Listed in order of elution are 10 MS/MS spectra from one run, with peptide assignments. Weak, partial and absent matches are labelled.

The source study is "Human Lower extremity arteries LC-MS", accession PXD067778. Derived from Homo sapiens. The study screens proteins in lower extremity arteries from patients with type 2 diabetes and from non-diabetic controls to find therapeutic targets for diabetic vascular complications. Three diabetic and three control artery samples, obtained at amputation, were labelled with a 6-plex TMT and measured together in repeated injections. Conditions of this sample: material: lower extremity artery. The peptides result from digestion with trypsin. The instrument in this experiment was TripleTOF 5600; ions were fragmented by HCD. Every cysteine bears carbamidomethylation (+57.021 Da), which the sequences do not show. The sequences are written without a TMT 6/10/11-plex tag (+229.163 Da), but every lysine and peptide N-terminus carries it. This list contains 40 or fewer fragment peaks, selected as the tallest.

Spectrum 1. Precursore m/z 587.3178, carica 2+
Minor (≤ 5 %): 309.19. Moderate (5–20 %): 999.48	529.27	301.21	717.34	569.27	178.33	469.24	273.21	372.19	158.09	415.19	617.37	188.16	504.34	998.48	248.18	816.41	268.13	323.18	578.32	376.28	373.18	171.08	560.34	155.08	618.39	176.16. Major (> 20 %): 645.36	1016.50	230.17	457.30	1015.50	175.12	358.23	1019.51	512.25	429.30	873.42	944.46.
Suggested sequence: AGVMGPP[Oxidation]GSR
ID confidence: 98%
Formula: C46[13C]4H85N14[15N]O15S | Theoretical neutral mass: 1172.6175 Da | Neutral mass: 1172.621 Da
Peak labels: b(5) at 645.36; whole tag at 230.17; b(3) at 457.30; y(1) at 175.12; b(2) at 358.23; y(5)-NH3 at 512.25; a(3) at 429.30; y(9) at 873.42; y(5) at 529.27; b(1) at 301.21; y(7) at 717.34; y(6)-NH3 at 569.27; a(1) at 273.21; y(1)-NH3 at 158.09; y(4)-NH3 at 415.19; y(8) at 816.41; internal GPP[Oxidation] at 268.13; p-H2O 2+ at 578.32; internal P[Oxidation]G at 171.08; internal GP at 155.08

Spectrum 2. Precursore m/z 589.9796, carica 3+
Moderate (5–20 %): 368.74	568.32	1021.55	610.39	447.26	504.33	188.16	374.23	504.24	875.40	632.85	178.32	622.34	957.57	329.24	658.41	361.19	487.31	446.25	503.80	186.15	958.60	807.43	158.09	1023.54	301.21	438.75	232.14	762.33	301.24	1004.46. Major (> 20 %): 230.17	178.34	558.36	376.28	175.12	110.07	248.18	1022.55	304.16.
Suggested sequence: RIQHELEEAEER
ID confidence: 99%
Formula: C71[13C]4H123N22[15N]O26 | Theoretical neutral mass: 1766.9114 Da | Neutral mass: 1766.917 Da
Peak labels: whole tag at 230.17; y(1) at 175.12; H immonium at 110.07; y(2) at 304.16; b(7) 2+ at 568.32; b(3)-NH3 at 610.39; b(5) 2+ at 447.26; b(4)-NH3 2+ at 374.23; y(4) at 504.24; y(7) at 875.40; b(8) 2+ at 632.85; b(6) 2+ at 503.80; y(1)-NH3 at 158.09; b(5)-NH3 2+ at 438.75; y(6) at 762.33; y(8) at 1004.46

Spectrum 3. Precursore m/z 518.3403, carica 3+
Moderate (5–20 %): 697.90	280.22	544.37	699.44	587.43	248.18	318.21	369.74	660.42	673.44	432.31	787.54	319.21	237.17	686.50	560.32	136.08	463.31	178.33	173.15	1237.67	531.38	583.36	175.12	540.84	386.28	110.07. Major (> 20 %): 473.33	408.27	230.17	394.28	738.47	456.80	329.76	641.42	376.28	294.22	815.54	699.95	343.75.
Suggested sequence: KVEPPAPK
ID confidence: 99%
Formula: C64[13C]12H128N13[15N]3O17 | Theoretical neutral mass: 1551.9957 Da | Neutral mass: 1551.999 Da
Peak labels: y(2) at 473.33; b(3) 2+ at 408.27; whole tag at 230.17; y(5) at 738.47; b(4) 2+ at 456.80; y(4) at 641.42; y(1) at 376.28; b(1) 2+ at 294.22; b(3) at 815.54; b(2) 2+ at 343.75; y(3) at 544.37; b(1) at 587.43; y(5) 2+ at 369.74; a(3) at 787.54; y(2) 2+ at 237.17; b(2) at 686.50; b(6) 2+ at 540.84

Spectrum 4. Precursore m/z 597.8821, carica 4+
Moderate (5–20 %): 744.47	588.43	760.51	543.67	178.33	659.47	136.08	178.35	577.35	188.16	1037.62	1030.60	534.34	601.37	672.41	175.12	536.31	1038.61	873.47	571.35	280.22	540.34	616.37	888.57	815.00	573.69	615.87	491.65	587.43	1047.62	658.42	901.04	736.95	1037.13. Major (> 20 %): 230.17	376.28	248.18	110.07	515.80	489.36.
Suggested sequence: KAQEDKLQTAVLK
ID confidence: 99%
Formula: C96[13C]16H194N22[15N]4O29 | Theoretical neutral mass: 2387.4923 Da | Neutral mass: 2387.499 Da
Peak labels: whole tag at 230.17; y(1) at 376.28; b(5) 2+ at 515.80; y(2) at 489.36; y(3) at 588.43; y(5) at 760.51; b(8) 3+ at 543.67; y(4) at 659.47; b(9) 3+ at 577.35; b(5) at 1030.60; y(12) 3+ at 601.37; y(6) at 888.57; b(8) 2+ at 815.00; b(1) at 587.43; b(10) 2+ at 901.04

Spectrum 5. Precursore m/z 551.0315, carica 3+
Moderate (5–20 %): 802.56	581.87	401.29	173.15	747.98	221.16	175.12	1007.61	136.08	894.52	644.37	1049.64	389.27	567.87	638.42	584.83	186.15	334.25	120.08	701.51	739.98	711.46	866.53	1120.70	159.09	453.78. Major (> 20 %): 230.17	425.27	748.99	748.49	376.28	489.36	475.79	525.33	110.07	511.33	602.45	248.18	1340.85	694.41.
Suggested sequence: FKDTVILK
ID confidence: 99%
Formula: C70[13C]12H138N13[15N]3O18 | Theoretical neutral mass: 1650.0689 Da | Neutral mass: 1650.073 Da
Peak labels: whole tag at 230.17; b(3) 2+ at 425.27; y(1) at 376.28; y(2) at 489.36; b(4) 2+ at 475.79; b(5) 2+ at 525.33; y(3) at 602.45; y(5) at 802.56; b(6) 2+ at 581.87; b(5) at 1049.64; F immonium at 120.08; y(4) at 701.51

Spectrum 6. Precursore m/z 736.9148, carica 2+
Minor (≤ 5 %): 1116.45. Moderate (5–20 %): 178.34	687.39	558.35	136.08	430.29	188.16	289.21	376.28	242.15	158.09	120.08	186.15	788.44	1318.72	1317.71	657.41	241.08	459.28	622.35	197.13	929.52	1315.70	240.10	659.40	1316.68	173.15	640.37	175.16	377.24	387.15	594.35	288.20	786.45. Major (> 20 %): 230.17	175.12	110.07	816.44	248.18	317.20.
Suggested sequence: SIQEELQQLR
ID confidence: 90%
Formula: C60[13C]4H110N17[15N]O21 | Theoretical neutral mass: 1471.8197 Da | Neutral mass: 1471.815 Da
Peak labels: whole tag at 230.17; y(1) at 175.12; b(5) at 816.44; b(1) at 317.20; b(4) at 687.39; b(3) at 558.35; b(2) at 430.29; a(1) at 289.21; y(1)-NH3 at 158.09; a(5) at 788.44; y(5) at 657.41; b(6) at 929.52; a(4) at 659.40; internal QEE at 387.15; y(2) at 288.20; y(6) at 786.45

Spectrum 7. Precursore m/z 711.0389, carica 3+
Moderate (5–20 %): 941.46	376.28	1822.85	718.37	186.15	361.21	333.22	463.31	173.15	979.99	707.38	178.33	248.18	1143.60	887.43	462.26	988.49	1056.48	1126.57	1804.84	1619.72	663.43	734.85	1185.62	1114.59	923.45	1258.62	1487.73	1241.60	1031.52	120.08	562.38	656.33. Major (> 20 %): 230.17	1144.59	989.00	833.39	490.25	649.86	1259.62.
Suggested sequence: MEIDQCLLESLPLGQR
ID confidence: 60%
Other candidates: anything else (40%)
Neutral mass: 2130.095 Da
Peak labels: whole tag at 230.17; b(2) at 490.25; b(4) at 718.37; b(1) at 361.21; a(1) at 333.22; y(12) 2+ at 707.38; a(2) at 462.26

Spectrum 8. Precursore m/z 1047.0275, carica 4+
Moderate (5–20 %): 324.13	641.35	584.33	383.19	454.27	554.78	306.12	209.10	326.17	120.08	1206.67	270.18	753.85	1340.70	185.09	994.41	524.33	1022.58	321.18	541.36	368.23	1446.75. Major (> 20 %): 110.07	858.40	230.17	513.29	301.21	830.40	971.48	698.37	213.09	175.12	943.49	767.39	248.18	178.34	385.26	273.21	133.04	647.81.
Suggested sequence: APDAGGCLHADPDLGVLCPTGCQLQEALLQQERPIR
ID confidence: 90%
Formula: C174[13C]4H291N52[15N]O57S3 | Theoretical neutral mass: 4184.0768 Da | Neutral mass: 4184.081 Da
Peak labels: H immonium at 110.07; b(7) at 858.40; whole tag at 230.17; b(3) at 513.29; b(1) at 301.21; a(7) at 830.40; b(8) at 971.48; b(6) at 698.37; internal PD at 213.09; y(1) at 175.12; a(8) at 943.49; y(3) at 385.26; a(1) at 273.21; C(cam) immonium at 133.04; b(11) 2+ at 647.81; internal HAD at 324.13; b(5) at 641.35; b(4) at 584.33; internal PDLG at 383.19; b(9) 2+ at 554.78; internal HA at 209.10; internal PDL at 326.17; internal LGV at 270.18; b(13) 2+ at 753.85; internal PD-CO at 185.09; y(4)-NH3 at 524.33; y(8)-NH3 at 1022.58; y(4) at 541.36; y(3)-NH3 at 368.23

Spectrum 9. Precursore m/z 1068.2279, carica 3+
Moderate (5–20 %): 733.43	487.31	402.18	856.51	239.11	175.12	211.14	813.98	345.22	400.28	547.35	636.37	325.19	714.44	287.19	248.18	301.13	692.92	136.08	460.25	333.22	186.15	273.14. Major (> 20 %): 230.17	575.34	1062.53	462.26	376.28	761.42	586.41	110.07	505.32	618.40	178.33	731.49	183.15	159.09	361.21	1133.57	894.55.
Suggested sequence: MTLWWDAPLNDGCAPITHYIIEK
ID confidence: 99%
Formula: C142[13C]8H226N32[15N]2O39S2 | Theoretical neutral mass: 3201.6397 Da | Neutral mass: 3201.662 Da
Peak labels: whole tag at 230.17; b(3) at 575.34; b(6) at 1062.53; b(2) at 462.26; y(1) at 376.28; b(4) at 761.42; H immonium at 110.07; y(2) at 505.32; y(3) at 618.40; y(4) at 731.49; internal PL-CO at 183.15; W immonium at 159.09; b(1) at 361.21; b(7) at 1133.57; y(5) at 894.55; a(4) at 733.43; y(2)-H2O at 487.31; internal THY at 402.18; internal TH at 239.11; internal PL at 211.14; a(3) at 547.35; internal PLN at 325.19; internal HY at 301.13; Y immonium at 136.08; a(1) at 333.22; internal HY-CO at 273.14

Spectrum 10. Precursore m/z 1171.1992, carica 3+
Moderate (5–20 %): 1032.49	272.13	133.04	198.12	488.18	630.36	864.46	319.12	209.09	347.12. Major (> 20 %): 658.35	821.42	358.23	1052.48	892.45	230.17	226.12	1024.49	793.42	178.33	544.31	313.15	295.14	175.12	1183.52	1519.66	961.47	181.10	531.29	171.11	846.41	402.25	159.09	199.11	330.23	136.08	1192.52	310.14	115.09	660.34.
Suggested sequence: QWNYACMPTPQSLGEPTECWWEEINR
ID confidence: 99%
Formula: C152[13C]4H224N39[15N]O47S3 | Theoretical neutral mass: 3510.5634 Da | Neutral mass: 3510.576 Da
Peak labels: b(3) at 658.35; b(4) at 821.42; b(1) at 358.23; b(6) at 1052.48; b(5) at 892.45; whole tag at 230.17; internal PQ at 226.12; a(6) at 1024.49; a(4) at 793.42; b(2) at 544.31; internal PQS at 313.15; internal PQS-H2O at 295.14; y(1) at 175.12; b(7) at 1183.52; y(11) at 1519.66; internal PT-H2O at 181.10; y(4) at 531.29; internal LG at 171.11; y(6) at 846.41; y(3) at 402.25; W immonium at 159.09; internal PT at 199.11; a(1) at 330.23; Y immonium at 136.08; y(8) at 1192.52; y(5) at 660.34; y(7) at 1032.49; y(2)-NH3 at 272.13; C(cam) immonium at 133.04; internal PQ-CO at 198.12; internal PTEC at 488.18; a(3) at 630.36; a(5) at 864.46; internal CW-CO at 319.12; internal CW at 347.12